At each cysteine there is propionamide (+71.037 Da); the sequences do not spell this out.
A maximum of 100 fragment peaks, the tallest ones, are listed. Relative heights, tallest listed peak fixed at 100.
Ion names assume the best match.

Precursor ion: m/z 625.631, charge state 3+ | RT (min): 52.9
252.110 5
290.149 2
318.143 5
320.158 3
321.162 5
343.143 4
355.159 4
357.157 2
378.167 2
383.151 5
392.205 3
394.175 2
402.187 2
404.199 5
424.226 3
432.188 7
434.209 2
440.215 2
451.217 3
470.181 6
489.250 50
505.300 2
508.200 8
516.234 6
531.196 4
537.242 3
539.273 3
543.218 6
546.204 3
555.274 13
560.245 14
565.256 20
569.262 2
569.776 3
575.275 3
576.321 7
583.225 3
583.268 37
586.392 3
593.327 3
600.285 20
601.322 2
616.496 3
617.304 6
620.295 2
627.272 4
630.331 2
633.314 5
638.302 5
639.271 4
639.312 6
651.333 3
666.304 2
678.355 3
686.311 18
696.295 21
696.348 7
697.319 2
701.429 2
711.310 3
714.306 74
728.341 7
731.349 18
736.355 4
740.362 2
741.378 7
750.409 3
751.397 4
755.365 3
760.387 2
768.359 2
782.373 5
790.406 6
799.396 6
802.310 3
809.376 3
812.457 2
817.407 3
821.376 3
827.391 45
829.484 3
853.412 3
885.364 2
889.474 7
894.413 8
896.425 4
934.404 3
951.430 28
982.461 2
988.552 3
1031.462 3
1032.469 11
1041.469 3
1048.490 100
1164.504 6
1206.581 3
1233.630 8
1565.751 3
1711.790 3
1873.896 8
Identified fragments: 1048.490: y(9), 714.306: b(7), 489.250: y(4), 827.391: b(8), 583.268: b(6), 951.430: y(8), 696.295: b(7)-H2O, 600.285: y(5)-NH3, 565.256: b(6)-H2O, 731.349: y(6), 686.311: a(7), 560.245: int PGYNQ, 555.274: a(6), 894.413: y(7), 432.188: int PGYN, 516.234: y(9)-NH3²⁺, 617.304: y(5), 470.181: b(5), 799.396: a(8), 321.162: y(2), 638.302: y(11)-NH3²⁺, 318.143: int PGY, 383.151: b(4), 252.110: b(3), 343.143: int PAC, 1031.462: y(9)-NH3, 809.376: b(8)-H2O, 934.404: y(8)-NH3
Match: GGHMSLMLPGYNQPACK
Confidence: 0.99
Could also be: none
Mods: only the fixed ones | Calculated mass: 1873.8637 Da | Explained intensity: 67% | Taxon: Homo sapiens | Residues whose order the peaks leave open: G1-H3, P14-A15, C16-K17

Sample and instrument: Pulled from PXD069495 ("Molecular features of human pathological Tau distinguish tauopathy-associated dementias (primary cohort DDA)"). The sample was sourced from Homo sapiens. Experimental condition: material: cerebral cortex; clinical group: Alzheimer disease; extract: sarkosyl-insoluble fraction. The proteins underwent trypsin digestion. The measurements were made on timsTOF Pro.